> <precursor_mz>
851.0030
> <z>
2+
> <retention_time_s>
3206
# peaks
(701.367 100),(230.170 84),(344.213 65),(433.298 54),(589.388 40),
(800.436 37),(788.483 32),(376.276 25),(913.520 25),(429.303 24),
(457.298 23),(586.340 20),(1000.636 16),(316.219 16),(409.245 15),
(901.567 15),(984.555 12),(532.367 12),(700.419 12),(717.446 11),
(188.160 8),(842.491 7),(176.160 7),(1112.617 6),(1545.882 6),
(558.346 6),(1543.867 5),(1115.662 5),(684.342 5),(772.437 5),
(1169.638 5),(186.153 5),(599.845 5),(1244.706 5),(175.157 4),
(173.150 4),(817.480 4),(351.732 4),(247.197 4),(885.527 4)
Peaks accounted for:
m/z 376.28: y1 +K[TMT6plex]
m/z 433.30: y2 +G
m/z 532.37: y3 +V
m/z 589.39: y4 +G
m/z 717.45: y5 +Q
m/z 788.48: y6 +A
m/z 901.57: y7 +I
m/z 1000.64: y8 +V
m/z 1115.66: y9 +D
m/z 1244.71: y10 +E
m/z 344.21: b1 +[TMT6plex]-N
m/z 457.30: b2 +I
m/z 586.34: b3 +E
m/z 701.37: b4 +D
m/z 800.44: b5 +V
m/z 913.52: b6 +I
m/z 984.56: b7 +A
m/z 1112.62: b8 +Q
m/z 1169.64: b9 +G
m/z 700.42: y5-NH3
m/z 684.34: b4-NH3
m/z 316.22: a1
m/z 429.30: a2
m/z 558.35: a3
m/z 772.44: a5
m/z 885.53: a6
m/z 842.49: precursor-NH3^2
m/z 230.17: tag ion
Candidate: [TMT6plex]-NIEDVIAQGVGK[TMT6plex]
Probability: 0.99
Modified residues: a TMT 6/10/11-plex tag on the N-terminus and a TMT 6/10/11-plex tag on K12
Theoretical neutral mass: 1699.9874 Da
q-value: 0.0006
Measured neutral mass: 1699.991 Da

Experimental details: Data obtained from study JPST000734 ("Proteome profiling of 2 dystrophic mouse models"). The sample comes from Mus musculus. Sample conditions: strain: C57BL/6 background; material: tibialis anterior muscle; health: mixed: healthy and Duchenne muscular dystrophy models; time: 16 weeks of age; multiplexed genotypes: wild type, mdx, mdx52 (3 mice each); fraction: IEF fraction 38. The sample was digested using trypsin. Acquired on Q Exactive with HCD.